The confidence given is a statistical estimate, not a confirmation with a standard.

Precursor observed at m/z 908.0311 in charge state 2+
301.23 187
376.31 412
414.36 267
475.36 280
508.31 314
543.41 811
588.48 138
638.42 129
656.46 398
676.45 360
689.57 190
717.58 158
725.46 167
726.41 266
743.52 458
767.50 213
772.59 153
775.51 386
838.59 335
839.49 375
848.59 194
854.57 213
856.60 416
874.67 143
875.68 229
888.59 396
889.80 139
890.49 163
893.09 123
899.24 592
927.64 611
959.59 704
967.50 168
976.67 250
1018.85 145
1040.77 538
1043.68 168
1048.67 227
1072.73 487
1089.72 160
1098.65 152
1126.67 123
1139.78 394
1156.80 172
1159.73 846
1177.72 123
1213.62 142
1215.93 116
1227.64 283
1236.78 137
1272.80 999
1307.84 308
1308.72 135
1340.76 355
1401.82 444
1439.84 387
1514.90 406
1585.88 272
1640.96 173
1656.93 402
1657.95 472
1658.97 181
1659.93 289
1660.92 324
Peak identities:
- y4, 475.36
- y6, 676.45
- y7, 775.51
- y8, 888.59
- y9, 959.59
- y10, 1072.73
- y11, 1159.73
- y12, 1272.80
- y13, 1401.82
- y14, 1514.90
- b1, 301.23
- b2, 414.36
- b3, 543.41
- b4, 656.46
- b5, 743.52
- b6, 856.60
- b7, 927.64
- b8, 1040.77
- b9, 1139.78
- b11, 1340.76
- b14, 1640.96
- b4-H2O, 638.42
- b5-H2O, 725.46
- b6-H2O, 838.59
- b10-NH3, 1236.78
- precursor-H2O(2+), 899.24
Peptide matches:
  (tmt)-ALELSLALVNSSNVR (99%)
PTMs: a TMT 6/10/11-plex tag on the N-terminus | Calculated mass: 1814.0465 Da | Explained intensity: 57% | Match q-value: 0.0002 | Protein: AP-1 complex subunit gamma-like 2 (AP1G2, O75843) | Protein positions: 366-380 | Organism: Homo sapiens | Neutral mass: 1814.048 Da

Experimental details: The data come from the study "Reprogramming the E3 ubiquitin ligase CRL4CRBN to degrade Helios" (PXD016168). The material is from Homo sapiens. The sample: run type: fraction series; strain: Jurkat; material: cells; health: T-cell acute lymphoblastic leukemia cell line; time: 4 hours; tmt channels: vehicle (DMSO) x3, ALV1 1 µM, ALV2 1 µM; fraction: 9. Proteins were cut into peptides with trypsin. Instrument used: Orbitrap Fusion Lumos. Fragmentation used: CID. Fragments were measured at unit resolution, so match them within 0.5 m/z.